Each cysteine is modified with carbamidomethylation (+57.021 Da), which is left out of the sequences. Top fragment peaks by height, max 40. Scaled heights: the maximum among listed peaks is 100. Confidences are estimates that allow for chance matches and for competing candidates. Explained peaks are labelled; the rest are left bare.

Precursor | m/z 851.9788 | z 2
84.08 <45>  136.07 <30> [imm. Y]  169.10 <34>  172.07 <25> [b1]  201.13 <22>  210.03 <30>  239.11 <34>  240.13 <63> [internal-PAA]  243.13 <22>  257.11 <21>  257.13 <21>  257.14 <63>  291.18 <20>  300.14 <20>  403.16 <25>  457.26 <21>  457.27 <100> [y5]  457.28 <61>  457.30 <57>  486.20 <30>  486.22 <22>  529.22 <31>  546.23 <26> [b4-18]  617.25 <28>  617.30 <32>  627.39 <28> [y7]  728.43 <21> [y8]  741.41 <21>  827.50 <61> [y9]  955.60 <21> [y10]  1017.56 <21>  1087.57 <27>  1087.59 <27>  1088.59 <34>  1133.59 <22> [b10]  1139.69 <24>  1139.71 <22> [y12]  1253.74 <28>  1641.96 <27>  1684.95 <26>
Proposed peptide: [Carbamyl]-QQYTAIKVTGIPAAAK [80%] or something else [20%]
Neutral mass: 1701.943 Da

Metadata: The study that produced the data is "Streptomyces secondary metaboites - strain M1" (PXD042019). Organism: Streptomyces globisporus. Sample details: strain: M1 (rhizosphere isolate); material: mycelium (intracellular proteins); time: 3 days; extract: tryptic/Lys-C peptides of TCA-precipitated protein. Peptides were generated by digestion with trypsin. Instrument used: TripleTOF 5600.